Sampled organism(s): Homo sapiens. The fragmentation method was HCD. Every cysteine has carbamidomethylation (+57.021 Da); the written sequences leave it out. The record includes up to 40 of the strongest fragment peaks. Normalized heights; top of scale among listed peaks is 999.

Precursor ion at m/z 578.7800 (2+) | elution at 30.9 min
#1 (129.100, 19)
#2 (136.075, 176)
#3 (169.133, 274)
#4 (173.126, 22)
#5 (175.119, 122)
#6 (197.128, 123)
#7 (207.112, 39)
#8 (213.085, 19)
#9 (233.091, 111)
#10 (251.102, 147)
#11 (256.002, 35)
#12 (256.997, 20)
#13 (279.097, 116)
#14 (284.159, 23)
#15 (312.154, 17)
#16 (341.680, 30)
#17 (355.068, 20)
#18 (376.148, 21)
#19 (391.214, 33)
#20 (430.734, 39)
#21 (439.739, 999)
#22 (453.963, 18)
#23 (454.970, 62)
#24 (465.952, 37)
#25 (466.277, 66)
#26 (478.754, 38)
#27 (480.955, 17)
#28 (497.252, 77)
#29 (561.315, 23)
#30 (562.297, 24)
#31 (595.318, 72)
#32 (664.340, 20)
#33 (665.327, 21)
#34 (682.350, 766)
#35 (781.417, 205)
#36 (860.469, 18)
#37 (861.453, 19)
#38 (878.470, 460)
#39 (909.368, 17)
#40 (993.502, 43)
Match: YDPVSEYKR
Confidence in the match: very likely
Molecular formula: C52H77N13O17
Theoretical neutral mass: 1155.5560 Da
Error: -9.1 ppm
Bond coverage: 7 of 8
Species: Homo sapiens
Marked peaks: [(136.075, "imm(Y)"), (169.133, "internal-PV-CO"), (175.119, "y1"), (197.128, "internal-PV"), (213.085, "internal-DP"), (251.102, "a2"), (279.097, "b2"), (284.159, "internal-PVS"), (312.154, "internal-DPV"), (341.680, "y5^2"), (376.148, "b3"), (391.214, "y6^2"), (430.734, "y7-H2O^2"), (439.739, "y7^2"), (466.277, "y3"), (497.252, "y8^2"), (595.318, "y4"), (664.340, "y5-H2O"), (665.327, "y5-NH3"), (682.350, "y5"), (781.417, "y6"), (861.453, "y7-NH3"), (878.470, "y7"), (993.502, "y8")]